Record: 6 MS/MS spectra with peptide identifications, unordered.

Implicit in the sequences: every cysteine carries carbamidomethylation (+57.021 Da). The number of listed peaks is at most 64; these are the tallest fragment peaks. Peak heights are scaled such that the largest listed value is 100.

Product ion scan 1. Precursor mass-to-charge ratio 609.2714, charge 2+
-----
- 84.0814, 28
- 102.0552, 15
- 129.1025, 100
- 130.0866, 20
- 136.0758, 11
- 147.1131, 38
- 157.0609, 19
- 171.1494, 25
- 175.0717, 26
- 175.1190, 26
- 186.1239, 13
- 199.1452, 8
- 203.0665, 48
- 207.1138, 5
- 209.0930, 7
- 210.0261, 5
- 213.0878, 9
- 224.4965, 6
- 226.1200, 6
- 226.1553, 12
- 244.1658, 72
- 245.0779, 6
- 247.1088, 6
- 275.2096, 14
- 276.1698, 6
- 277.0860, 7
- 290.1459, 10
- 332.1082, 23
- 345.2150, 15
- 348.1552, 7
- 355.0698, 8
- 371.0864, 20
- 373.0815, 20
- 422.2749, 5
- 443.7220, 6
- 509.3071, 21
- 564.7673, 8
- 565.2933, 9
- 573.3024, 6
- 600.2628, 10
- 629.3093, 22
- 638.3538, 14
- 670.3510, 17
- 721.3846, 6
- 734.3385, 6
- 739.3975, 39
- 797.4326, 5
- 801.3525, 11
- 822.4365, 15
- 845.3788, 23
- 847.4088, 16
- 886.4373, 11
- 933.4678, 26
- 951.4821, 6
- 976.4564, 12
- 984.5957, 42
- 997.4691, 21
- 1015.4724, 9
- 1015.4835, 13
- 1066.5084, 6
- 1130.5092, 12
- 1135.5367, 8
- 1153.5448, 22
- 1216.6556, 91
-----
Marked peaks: y1 +K = 147.1131, y2 +K = 275.2096, y3 +F = 422.2749, y4 +S = 509.3071, y5 +E = 638.3538, y6 +T = 739.3975, y7 +M[Oxidation] = 886.4373, y7^2 = 443.7220, y8 +E = 1015.4724, y9 +D = 1130.5092, b2 +SD = 203.0665, b3 +E = 332.1082, y1-18 = 129.1025, y1-17 = 130.0866, y6-18 = 721.3846, y7-64 = 822.4365, y8-64 = 951.4821, y8-18 = 997.4691, y9-64 = 1066.5084, a2 = 175.0717, precursor-18^2 = 600.2628, immonium K-17 = 84.0814, immonium E = 102.0552
First choice: SDEM[Oxidation]TESFKK
P(correct): 99%
Other contenders: none
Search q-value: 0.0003 | Protein match: Nuclear GTP-binding protein NUG1 (NUG1, P40010) | Observed mass: 1216.528 Da | Residues whose order the peaks leave open: none

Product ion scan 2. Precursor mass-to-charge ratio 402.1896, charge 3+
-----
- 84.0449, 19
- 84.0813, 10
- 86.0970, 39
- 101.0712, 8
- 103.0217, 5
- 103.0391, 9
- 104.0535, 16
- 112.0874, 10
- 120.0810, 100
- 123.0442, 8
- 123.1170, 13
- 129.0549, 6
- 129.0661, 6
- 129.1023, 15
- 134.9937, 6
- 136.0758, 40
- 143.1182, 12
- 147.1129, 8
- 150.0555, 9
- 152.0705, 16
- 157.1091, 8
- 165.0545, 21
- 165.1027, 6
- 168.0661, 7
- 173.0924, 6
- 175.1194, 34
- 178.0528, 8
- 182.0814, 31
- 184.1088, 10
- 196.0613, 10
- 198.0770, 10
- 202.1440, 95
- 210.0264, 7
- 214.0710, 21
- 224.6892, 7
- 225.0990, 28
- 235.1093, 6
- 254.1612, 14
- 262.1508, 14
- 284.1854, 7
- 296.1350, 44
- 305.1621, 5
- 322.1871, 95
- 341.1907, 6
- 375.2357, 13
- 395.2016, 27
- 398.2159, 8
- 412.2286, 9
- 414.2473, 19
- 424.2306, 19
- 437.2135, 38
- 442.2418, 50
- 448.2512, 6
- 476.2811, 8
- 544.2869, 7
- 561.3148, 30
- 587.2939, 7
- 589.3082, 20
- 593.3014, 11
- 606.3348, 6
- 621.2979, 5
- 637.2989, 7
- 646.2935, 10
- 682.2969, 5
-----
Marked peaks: y1 +R = 175.1194, y2 +F = 322.1871, y3 +D = 437.2135, y5 +NM = 682.2969, b2 +SH = 225.0990, b3 +A = 296.1350, b4 +V = 395.2016, b6 +QN = 637.2989, y1-18 = 157.1091, y2-17 = 305.1621, immonium Q-17 = 84.0449, immonium Q = 101.0712, immonium M = 104.0535, immonium R-17 = 112.0874, immonium F = 120.0810
First choice: SHAVQNMDFR
P(correct): 99%
Other contenders: none
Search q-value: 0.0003 | Protein match: Cell membrane protein YLR413W (YLR413W, Q06689) | Observed mass: 1203.547 Da | Residues whose order the peaks leave open: S1-H2

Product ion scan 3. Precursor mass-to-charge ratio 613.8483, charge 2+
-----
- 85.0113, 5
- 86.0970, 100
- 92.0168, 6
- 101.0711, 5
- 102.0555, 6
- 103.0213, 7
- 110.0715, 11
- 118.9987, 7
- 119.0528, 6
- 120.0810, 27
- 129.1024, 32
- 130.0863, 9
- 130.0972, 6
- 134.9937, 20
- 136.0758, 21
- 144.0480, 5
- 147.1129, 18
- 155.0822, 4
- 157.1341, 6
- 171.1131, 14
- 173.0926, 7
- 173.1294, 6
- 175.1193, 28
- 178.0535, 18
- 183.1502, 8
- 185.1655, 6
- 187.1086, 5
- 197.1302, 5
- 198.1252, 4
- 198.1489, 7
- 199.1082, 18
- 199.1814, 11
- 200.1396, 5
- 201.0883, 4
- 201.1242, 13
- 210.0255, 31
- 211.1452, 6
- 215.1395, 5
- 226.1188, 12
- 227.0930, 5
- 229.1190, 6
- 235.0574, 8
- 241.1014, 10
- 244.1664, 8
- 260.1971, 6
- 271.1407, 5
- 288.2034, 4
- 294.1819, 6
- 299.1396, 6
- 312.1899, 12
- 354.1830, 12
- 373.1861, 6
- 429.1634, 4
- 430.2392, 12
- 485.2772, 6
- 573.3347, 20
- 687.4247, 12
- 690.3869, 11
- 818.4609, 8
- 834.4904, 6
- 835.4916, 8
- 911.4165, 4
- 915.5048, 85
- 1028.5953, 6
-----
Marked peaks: y1 +R = 175.1193, y4 +PSA = 430.2392, y6 +FL = 690.3869, y7 +Q = 818.4609, y8 +P = 915.5048, y9 +L = 1028.5953, b2 +TP = 199.1082, b3 +L = 312.1899, b3-18 = 294.1819, a2 = 171.1131, int PL-28 = 183.1502, int PQ-28 = 198.1252, int PL = 211.1452, int PQ = 226.1188, int PQF = 373.1861, immonium L/I = 86.0970, immonium Q = 101.0711, immonium F = 120.0810
First choice: TPLPQFLPSAR
P(correct): 99%
Other contenders: none
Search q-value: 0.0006 | Protein match: Uncharacterized membrane protein YGL140C (YGL140C, P53120) | Observed mass: 1225.682 Da | Residues whose order the peaks leave open: T1-P2, F6-L7, P8-A10

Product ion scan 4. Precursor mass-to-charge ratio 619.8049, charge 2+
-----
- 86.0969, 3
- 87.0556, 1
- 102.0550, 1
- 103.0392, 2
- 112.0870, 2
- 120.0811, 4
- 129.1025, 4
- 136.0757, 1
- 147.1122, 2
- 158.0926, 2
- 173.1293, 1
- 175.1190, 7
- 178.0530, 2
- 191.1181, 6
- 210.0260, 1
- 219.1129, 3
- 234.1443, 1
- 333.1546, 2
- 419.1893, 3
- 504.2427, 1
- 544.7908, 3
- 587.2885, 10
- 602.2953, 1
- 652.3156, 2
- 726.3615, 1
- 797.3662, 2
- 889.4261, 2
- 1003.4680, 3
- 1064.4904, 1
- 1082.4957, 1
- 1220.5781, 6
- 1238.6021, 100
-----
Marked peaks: y1 +R = 175.1190, y6 = 587.2885, b2 +AF = 219.1129, b3 +N = 333.1546, b5 +YR = 652.3156, b9^2 = 504.2427, b10 +G = 1064.4904, y1-17 = 158.0926, y7-17 = 726.3615, y8-17 = 889.4261, y9-17 = 1003.4680, a2 = 191.1181, precursor = 1238.6021, immonium N = 87.0556, immonium R-17 = 112.0870, immonium F = 120.0811, immonium Y = 136.0757
First choice: AFNYRPSNGGR
P(correct): 99%
Other contenders: none
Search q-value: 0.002 | Protein match: LAS seventeen-binding protein 3 (LSB3, P43603) | Observed mass: 1237.595 Da | Residues whose order the peaks leave open: A1-F2, Y4-R5, P6-G9

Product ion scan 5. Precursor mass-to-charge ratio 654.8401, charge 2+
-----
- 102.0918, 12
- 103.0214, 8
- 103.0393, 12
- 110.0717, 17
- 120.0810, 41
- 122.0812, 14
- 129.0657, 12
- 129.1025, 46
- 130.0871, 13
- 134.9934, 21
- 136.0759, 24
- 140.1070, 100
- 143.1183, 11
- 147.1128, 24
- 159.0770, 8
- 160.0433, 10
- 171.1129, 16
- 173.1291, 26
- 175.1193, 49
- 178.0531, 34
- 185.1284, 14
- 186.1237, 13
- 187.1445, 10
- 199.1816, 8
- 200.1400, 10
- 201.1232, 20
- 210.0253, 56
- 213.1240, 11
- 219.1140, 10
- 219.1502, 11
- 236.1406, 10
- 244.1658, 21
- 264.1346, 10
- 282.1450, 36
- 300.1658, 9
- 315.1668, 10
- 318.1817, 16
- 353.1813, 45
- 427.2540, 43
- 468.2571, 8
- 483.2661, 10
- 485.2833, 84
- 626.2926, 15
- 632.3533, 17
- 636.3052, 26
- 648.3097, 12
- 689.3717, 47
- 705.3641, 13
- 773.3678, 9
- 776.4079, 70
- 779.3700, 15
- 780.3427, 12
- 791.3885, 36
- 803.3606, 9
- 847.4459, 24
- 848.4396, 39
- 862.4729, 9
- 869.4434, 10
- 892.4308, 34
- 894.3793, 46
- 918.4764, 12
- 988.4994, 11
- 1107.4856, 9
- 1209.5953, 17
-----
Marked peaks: y1 +R = 175.1193, y8 = 791.3885, y9 +T = 892.4308, y12 +AFV = 1209.5953, b2 +VA = 171.1129, b3 +F = 318.1817, y8-18 = 773.3678, a2 = 143.1183, immonium F = 120.0810
First choice: VAFVTGGAGTICR
P(correct): 99%
Other contenders: none
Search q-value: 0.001 | Protein match: Peroxisomal 2,4-dienoyl-CoA reductase SPS19 [(3E)-enoyl-CoA-producing] (SPS19, P32573) | Observed mass: 1307.666 Da | Residues whose order the peaks leave open: G6-C12

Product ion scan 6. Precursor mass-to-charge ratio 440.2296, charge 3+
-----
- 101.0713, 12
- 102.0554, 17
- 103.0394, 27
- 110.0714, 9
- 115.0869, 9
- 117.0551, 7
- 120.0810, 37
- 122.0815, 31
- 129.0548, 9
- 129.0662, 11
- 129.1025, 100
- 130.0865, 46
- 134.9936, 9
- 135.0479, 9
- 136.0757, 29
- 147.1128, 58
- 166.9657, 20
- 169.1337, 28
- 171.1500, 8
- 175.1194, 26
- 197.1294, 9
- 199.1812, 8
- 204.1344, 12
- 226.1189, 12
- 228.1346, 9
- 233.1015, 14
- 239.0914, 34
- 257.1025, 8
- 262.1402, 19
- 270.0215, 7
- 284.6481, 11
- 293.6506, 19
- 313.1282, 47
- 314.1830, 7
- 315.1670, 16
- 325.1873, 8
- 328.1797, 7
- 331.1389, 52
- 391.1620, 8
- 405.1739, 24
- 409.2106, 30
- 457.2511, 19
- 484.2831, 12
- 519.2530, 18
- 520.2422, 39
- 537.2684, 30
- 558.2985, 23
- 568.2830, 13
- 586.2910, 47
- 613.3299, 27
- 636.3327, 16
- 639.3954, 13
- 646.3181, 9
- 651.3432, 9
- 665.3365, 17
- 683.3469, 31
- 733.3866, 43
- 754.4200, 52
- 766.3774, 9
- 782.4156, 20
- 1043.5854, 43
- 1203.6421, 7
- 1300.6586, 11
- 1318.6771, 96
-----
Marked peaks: y1 +K = 147.1128, y2 +D = 262.1402, y3 +F = 409.2106, y4 +Q = 537.2684, y5 +V = 636.3327, y6 +P = 733.3866, y10 = 1203.6421, b4 = 457.2511, b5 +E = 586.2910, b5^2 = 293.6506, b6 +P = 683.3469, b7 +V = 782.4156, y1-18 = 129.1025, y1-17 = 130.0865, y4-18 = 519.2530, y4-17 = 520.2422, b5-18 = 568.2830, b5-18^2 = 284.6481, b6-18 = 665.3365, a5 = 558.2985, a7 = 754.4200, precursor = 1318.6771, int PVQ = 325.1873, int QFD = 391.1620, immonium Q = 101.0713, immonium E = 102.0554, immonium F = 120.0810
First choice: DGRKEPVQFDK
P(correct): 99%
Other contenders: none
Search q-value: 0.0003 | Observed mass: 1317.667 Da | Residues whose order the peaks leave open: G2-K4

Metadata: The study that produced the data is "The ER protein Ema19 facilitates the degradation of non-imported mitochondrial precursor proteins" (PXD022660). Species in the dataset: Chlamydomonas reinhardtii and Saccharomyces cerevisiae. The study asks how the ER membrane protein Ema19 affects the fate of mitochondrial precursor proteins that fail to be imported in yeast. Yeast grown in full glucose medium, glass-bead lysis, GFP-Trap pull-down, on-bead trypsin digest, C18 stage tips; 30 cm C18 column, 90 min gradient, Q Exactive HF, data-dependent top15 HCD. The peptides result from digestion with trypsin. Which instrument? Q Exactive HF. The software merged each recognised isotope cluster into one peak at charge 1.